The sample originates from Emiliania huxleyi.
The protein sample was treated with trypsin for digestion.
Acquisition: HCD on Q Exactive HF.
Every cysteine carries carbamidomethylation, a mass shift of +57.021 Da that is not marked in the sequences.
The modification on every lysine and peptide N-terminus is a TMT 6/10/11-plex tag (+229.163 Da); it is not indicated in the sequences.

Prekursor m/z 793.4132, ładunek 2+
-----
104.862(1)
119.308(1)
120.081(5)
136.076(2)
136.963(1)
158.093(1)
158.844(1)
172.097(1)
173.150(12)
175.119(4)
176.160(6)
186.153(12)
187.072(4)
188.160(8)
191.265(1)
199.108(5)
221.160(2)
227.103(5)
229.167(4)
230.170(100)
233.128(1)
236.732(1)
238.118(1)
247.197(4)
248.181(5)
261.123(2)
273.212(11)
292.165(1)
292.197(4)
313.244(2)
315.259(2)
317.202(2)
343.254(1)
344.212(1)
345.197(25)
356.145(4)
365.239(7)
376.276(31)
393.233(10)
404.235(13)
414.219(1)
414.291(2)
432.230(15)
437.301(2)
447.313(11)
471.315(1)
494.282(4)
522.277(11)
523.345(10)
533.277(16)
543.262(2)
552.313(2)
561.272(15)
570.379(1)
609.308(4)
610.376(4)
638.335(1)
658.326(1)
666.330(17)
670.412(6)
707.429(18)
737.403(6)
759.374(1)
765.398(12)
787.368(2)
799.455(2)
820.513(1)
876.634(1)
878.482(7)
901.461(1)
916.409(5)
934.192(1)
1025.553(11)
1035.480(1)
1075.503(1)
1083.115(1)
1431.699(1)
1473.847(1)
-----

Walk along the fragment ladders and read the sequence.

A neutral mass of 1584.812 Da follows from the precursor at m/z 793.4132 with charge 2+.

From the C-terminus, the y series, with water plus one proton (19.018) as its origin:
y1 376.276: +357.258 = K(+229.16)
y2 523.345: +147.069 = F
y3 670.412: +147.067 = F
y4 799.455: +129.043 = E
y6 1025.553: +226.098 = a gap consistent with E + P
MH+ minus the last y ion: 560.27 = a stretch of undetermined residues

b-ion ladder, read starting at the N-terminus, from a single proton (1.007):
b1 345.197: +344.190 = D with the terminal +229.16
b2 432.230: +87.033 = S
b3 561.272: +129.042 = E
b4 658.326: +97.054 = P
b5 787.368: +129.042 = E
b6 916.409: +129.041 = E
Going from the last b ion to the whole peptide (MH+ minus water): 651.40 = a stretch of undetermined residues

The match is DSEPEEFFK (calculated mass 1584.808 Da).

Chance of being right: 99%
Explained peaks: F immonium at 120.081, tag ion at 230.170, a1 at 317.202, b1 at 345.197, internal-EPE at 356.145, y1 at 376.276, a2 at 404.235, b2-H2O at 414.219, b2 at 432.230, y2 at 523.345, a3 at 533.277, b3-H2O at 543.262, b3 at 561.272, b4 at 658.326, y3 at 670.412, a5 at 759.374, b5 at 787.368, y4 at 799.455, b6 at 916.409, y6 at 1025.553
Likely co-fragmented peptide: YESGVIPYAK, 2+, precursor 792.96. Ions: y2 at 447.313, b2 at 522.277, b3 at 609.308, y3 at 610.376, b4 at 666.330, y4 at 707.429, b5 at 765.398, y5 at 820.513, b6 at 878.482